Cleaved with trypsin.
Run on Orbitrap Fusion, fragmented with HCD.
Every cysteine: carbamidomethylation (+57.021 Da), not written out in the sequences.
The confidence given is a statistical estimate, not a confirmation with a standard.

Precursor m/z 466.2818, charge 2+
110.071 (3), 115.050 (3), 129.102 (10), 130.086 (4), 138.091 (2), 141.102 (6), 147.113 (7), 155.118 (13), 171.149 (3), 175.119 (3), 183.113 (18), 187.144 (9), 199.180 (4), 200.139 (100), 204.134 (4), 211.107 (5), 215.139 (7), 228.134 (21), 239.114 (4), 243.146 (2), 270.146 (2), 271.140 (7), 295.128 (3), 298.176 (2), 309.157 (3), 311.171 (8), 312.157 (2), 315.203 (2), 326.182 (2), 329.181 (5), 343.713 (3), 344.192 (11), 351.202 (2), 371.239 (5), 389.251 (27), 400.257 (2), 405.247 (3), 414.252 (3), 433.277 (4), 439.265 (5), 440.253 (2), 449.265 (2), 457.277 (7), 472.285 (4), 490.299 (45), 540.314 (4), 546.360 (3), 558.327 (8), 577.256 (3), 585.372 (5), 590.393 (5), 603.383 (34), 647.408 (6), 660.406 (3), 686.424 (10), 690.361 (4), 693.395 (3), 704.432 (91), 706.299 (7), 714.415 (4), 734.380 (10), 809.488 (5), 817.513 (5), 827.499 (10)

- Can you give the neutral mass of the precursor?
  By the relation M = (m/z − 1.00728) × 2, M is 930.549 Da.

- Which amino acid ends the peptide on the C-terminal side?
  K (lysine).

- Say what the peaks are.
  y1 +K (147.113), y2 +K[+114.0429] (389.251), y3 +T (490.299), y4 +L (603.383), y5 +T (704.432), y6 +L (817.513), b2 +NL (228.134), b3 +T (329.181), y1-H2O (129.102), y1-NH3 (130.086), y2-H2O (371.239), y3-H2O (472.285), y4-H2O (585.372), y5-H2O (686.424), y5-H2O²⁺ (343.713), y6-H2O²⁺ (400.257), b2-NH3 (211.107), b3-H2O (311.171), b3-NH3 (312.157), a2 (200.139), precursor-H2O²⁺ (457.277), int. LT-CO (187.144), int. LT (215.139), int. TK[+114.0429]-H2O (326.182), int. TK[+114.0429] (344.192), int. TLTK[+114.0429] (558.327)

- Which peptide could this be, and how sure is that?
  NLTLTK[+114.0429]K - firm, 99%

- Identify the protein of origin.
  Cytosolic 10-formyltetrahydrofolate dehydrogenase (Aldh1l1, Q8R0Y6), residues 555 to 561.

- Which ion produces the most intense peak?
  That peak, m/z 200.139, is a2: the first 2 residues (NL), charge 1+, minus CO.